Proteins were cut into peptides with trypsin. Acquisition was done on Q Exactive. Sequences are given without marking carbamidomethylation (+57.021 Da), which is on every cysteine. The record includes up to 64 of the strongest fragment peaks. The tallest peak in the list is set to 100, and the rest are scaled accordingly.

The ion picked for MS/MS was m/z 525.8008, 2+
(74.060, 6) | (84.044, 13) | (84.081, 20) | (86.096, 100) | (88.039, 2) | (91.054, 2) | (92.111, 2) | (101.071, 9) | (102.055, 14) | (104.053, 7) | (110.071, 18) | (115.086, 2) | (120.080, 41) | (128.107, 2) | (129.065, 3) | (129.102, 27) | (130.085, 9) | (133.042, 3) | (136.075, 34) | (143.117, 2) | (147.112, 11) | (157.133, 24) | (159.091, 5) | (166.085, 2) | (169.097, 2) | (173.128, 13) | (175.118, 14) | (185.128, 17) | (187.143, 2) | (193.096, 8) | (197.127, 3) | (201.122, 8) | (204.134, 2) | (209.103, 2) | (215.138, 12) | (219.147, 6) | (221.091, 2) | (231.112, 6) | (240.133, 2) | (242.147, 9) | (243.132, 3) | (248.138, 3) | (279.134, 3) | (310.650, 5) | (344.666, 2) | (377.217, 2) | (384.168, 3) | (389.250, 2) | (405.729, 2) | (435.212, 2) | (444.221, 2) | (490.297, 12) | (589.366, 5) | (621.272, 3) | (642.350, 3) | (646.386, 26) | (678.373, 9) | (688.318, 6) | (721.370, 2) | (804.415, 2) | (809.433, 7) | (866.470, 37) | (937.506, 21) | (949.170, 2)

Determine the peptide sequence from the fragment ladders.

Taking the precursor at m/z 525.8008 with its charge of 2+, we get a neutral mass of 1049.587 Da.

For the y series, read from the C-terminus and start from water plus a proton (19.018):
y1 175.118: +156.100 = R
y3 389.250: +214.132 = possibly L/I + T
y4 490.297: +101.047 = T
y5 589.366: +99.069 = V
y6 646.386: +57.020 = G
y8 866.470: +220.084 = possibly G + Y
y9 937.506: +71.036 = A
Gap from the last y ion to MH+: 113.09 = L/I

b ladder, starting at 1.007 for a proton, read from the N-terminus:
b2 185.128: +184.121 = possibly A + L/I
b3 242.147: +57.019 = G

From b 242.147, y 646.386 and the neutral mass: 163.07 = Y

Sequence with mass gaps: LAGYGVT<214.132>R. I and L are not distinguished.

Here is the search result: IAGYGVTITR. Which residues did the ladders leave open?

214.132: IT, 214.132 by calculation
The whole peptide comes to 1049.587 Da, against 1049.587 measured.

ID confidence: 0.99
Fragment ions:
ion	m/z
y1	175.118
y3	389.250
y4	490.297
y5	589.366
y6	646.386
y8	866.470
y9	937.506
b2	185.128
b3	242.147
b5-H2O	444.221
a2	157.133
internal AG-CO	101.071
internal AG	129.065
internal VT-CO	173.128
internal TI-CO	187.143
internal GY-CO	193.096
internal TI-H2O	197.127
internal VT	201.122
internal TI	215.138
internal GY	221.091
T immonium	74.060
L/I immonium	86.096
Y immonium	136.075